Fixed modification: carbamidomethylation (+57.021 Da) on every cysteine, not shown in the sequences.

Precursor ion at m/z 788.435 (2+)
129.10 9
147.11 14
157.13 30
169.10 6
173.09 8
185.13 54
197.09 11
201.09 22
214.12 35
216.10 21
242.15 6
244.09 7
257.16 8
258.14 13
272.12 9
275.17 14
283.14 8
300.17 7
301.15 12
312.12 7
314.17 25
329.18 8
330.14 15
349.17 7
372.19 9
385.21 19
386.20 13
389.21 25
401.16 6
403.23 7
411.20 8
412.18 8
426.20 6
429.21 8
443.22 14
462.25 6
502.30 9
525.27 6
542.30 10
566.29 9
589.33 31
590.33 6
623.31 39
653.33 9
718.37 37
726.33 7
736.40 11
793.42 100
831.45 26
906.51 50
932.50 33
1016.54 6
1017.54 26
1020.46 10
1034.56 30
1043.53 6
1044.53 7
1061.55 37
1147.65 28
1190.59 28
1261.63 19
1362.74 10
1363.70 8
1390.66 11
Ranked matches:
- VNSQLQIGLGYQQK (confidence 90%)
Molecular formula: C69H114N20O22; Calculated monoisotopic mass: 1574.8417 Da; Source protein: Voltage-dependent anion-selective channel protein 3 (100120516, A0A7M7GKF6); Protein positions: 237-250; Residues the ladder does not order: V1-N2
Assignments:
y1: 147.11
y2: 275.17
y3: 403.23
y4: 566.29
y5: 623.31
y6: 736.40
y7: 793.42
y8: 906.51
y9: 1034.56
y10: 1147.65
y12: 1362.74
b2: 214.12
b3: 301.15
b4: 429.21
b5: 542.30
y1-H2O: 129.10
y2-H2O: 257.16
y2-NH3: 258.14
y3-NH3: 386.20
y9-NH3: 1017.54
b2-NH3: 197.09
b3-H2O: 283.14
b4-H2O: 411.20
b4-NH3: 412.18
b5-NH3: 525.27
b6-NH3: 653.33
internal SQ: 216.10
internal QL: 242.15
internal SQL: 329.18
internal NSQL: 443.22
Likely also present: LAEAEETIESLNQK (2+), giving b2 185.13, b3 314.17, y3 389.21, y4 502.30, y5 589.33, y6 718.37, y7 831.45, y8 932.50, y9 1061.55, y10 1190.59, y11 1261.63, y12 1390.66

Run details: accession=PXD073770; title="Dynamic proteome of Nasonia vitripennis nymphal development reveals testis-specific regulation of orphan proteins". The sample comes from Nasonia vitripennis. Protease: trypsin. MS used: Q Exactive HF.